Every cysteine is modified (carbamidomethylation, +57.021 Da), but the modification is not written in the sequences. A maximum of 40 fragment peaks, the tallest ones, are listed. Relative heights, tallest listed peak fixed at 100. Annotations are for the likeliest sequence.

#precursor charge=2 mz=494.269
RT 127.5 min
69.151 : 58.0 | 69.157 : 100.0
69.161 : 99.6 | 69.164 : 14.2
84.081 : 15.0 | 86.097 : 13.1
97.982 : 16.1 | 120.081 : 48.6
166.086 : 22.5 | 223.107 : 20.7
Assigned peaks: 120.081 is imm. F, 166.086 is y1, 223.107 is y2, 84.081 is imm. K-NH3, 86.097 is imm. L/I
Possible sequences:
  KFSAFLAGF (prob. 90%)
Mods: none | Elemental formula: C50H70N10O11 | Theoretical neutral mass: 986.5226 Da | Matched intensity: 29% | Bond coverage: 2 of 8 | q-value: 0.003 | Protein: Bis(5'-nucleosyl)-tetraphosphatase [asymmetrical] (ndx-4, Q9U2M7) | Protein's organism: Caenorhabditis elegans | Precursor neutral mass: 986.523 Da

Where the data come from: The sample comes from Caenorhabditis elegans. Experimental condition: material: whole animals, neuronal proteins labelled by TurboID; genotype: pkc-1(nj3) loss of function; pan-neuronal TurboID; time: young adult; extract: streptavidin-enriched proteins, total peptides. Enzyme used for proteolysis: trypsin. The spectra come from Q Exactive HF, and fragmentation was by HCD.